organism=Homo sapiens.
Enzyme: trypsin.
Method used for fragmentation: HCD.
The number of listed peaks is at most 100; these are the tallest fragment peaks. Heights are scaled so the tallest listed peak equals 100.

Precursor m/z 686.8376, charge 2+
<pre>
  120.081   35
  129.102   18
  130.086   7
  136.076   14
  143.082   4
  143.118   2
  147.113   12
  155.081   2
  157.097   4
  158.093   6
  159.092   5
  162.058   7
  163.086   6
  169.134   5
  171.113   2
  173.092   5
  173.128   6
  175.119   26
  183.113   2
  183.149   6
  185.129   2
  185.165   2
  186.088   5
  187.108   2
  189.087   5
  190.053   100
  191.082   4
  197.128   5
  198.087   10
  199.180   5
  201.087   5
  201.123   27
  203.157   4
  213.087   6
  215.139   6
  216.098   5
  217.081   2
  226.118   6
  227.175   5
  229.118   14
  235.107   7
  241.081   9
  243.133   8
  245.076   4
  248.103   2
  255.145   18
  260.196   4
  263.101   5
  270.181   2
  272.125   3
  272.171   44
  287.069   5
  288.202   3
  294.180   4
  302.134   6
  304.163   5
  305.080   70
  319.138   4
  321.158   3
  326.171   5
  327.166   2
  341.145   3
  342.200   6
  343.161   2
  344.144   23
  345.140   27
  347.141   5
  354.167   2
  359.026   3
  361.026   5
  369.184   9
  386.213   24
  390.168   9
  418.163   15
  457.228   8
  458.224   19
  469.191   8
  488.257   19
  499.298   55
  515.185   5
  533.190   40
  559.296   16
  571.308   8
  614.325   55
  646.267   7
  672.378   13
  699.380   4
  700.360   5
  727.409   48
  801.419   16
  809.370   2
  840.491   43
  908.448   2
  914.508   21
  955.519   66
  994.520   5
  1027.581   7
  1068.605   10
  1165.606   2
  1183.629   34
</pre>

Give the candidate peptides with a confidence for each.
(ac)-M(ox)DLDLLDLNPR (confidence 99%)

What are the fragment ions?
190.053	b1
305.080	b2
955.519	y8
614.325	y5
499.298	y4
727.409	y6
272.171	y2
840.491	y7
533.190	b4
1183.629	y10
201.123	int(DL-CO)
175.119	y1
386.213	y3
344.144	int(DLD)
255.145	y2-NH3
418.163	b3
229.118	int(DL)
1068.605	y9
369.184	y3-NH3
390.168	a3
241.081	b2-CH4SO
457.228	int(DLDL)
469.191	b4-CH4SO
162.058	a1
158.093	y1-NH3
342.200	int(LDL)
515.185	b4-H2O
199.180	int(LL-CO)
287.069	b2-H2O
227.175	int(LL)
354.167	b3-CH4SO
343.161	int(DLN)

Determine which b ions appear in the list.
b1, b2, b3 and b4.

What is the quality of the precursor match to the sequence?
By calculation the m/z is 686.8425, which means an error of -7.1 ppm.